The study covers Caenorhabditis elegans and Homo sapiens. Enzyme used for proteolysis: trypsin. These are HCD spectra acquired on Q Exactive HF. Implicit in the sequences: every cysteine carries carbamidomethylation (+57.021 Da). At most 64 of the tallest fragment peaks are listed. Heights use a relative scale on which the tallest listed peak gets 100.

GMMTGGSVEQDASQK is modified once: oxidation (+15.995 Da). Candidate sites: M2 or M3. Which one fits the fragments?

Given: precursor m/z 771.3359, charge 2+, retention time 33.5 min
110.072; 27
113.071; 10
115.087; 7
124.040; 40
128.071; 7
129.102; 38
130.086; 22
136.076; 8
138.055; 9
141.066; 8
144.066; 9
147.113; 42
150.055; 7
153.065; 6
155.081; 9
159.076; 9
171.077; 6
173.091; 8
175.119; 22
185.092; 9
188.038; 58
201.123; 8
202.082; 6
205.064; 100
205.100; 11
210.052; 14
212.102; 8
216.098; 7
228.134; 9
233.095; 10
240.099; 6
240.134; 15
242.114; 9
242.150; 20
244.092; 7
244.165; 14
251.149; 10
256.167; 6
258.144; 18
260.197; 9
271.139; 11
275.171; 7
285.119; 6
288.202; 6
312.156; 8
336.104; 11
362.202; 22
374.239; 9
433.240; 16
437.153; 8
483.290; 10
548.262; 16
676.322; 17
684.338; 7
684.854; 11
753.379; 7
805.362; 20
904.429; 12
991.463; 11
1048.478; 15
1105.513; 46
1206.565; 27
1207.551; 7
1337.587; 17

b2 at 205.064 and y13 at 1337.587 can be explained by M2 but not by M3. The answer is M2, corresponding to GM[Oxidation]MTGGSVEQDASQK.

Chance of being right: 99%
Peak annotations: 129.102 y1-H2O, 130.086 y1-NH3, 141.066 b2-CH4SO, 147.113 y1, 159.076 internal-TG, 202.082 internal-GGS, 205.064 b2, 205.100 internal-MT-CO, 216.098 internal-SQ, 233.095 internal-MT, 244.092 internal-QD, 258.144 y2-NH3, 275.171 y2, 336.104 b3, 362.202 y3, 433.240 y4, 437.153 b4, 548.262 y5, 676.322 y6, 805.362 y7, 904.429 y8, 991.463 y9, 1048.478 y10, 1105.513 y11, 1206.565 y12, 1337.587 y13